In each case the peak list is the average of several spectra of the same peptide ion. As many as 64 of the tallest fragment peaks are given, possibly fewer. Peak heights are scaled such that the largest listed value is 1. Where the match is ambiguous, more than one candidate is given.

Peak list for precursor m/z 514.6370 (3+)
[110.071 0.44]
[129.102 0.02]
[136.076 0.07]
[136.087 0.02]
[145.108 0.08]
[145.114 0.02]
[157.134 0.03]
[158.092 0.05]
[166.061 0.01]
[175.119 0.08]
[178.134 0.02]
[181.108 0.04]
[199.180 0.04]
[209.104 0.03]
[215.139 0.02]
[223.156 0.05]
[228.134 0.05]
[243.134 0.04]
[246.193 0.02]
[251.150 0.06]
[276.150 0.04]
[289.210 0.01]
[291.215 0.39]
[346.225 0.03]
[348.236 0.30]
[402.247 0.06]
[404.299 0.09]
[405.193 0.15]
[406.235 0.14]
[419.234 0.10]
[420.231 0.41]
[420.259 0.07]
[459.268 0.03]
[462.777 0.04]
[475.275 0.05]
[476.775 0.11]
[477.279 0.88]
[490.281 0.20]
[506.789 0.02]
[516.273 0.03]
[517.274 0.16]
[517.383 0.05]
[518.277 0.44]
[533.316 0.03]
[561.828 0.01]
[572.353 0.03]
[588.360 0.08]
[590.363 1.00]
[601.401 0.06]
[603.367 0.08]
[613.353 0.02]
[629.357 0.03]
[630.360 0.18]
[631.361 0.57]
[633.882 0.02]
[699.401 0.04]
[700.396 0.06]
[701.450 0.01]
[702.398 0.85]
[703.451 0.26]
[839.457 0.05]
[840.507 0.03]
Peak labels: 291.215 is y1 +K(itraq4); 420.259 is y2 +E; 477.279 is y3 +G; 590.363 is y4 +L; 703.451 is y5 +L; 840.507 is y6 +H; 633.882 is y10(2+); 276.150 is b1 +(itraq4)-M; 405.193 is b2 +E; 518.277 is b3 +L; 631.361 is b4 +L; 702.398 is b5 +A; 839.457 is b6 +H; 420.231 is b6(2+); 476.775 is b7(2+) +L; 533.316 is b8(2+) +L; 561.828 is b9(2+) +G; 402.247 is y2-H2O; 459.268 is y3-H2O; 572.353 is y4-H2O; 613.353 is b4-H2O; 490.281 is a3; 603.367 is a4; 181.108 is internal AH-CO; 209.104 is internal AH; 215.139 is internal EL-CO; 223.156 is internal HL-CO; 243.134 is internal EL; 251.150 is internal HL; 110.071 is immonium H; 145.108 is whole tag
ID: (itraq4)-MELLAHLLGEK(itraq4)
Confidence in the match: 0.99
Also possible: none in contention
Mods: an iTRAQ 4-plex tag on the N-terminus and an iTRAQ 4-plex tag on K11 | Molecular formula: C64[13C]6H120N16[15N]2O18S | Order not fixed by the main ion series: none

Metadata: This sample is of Plasmodium falciparum origin. Fragmented by HCD.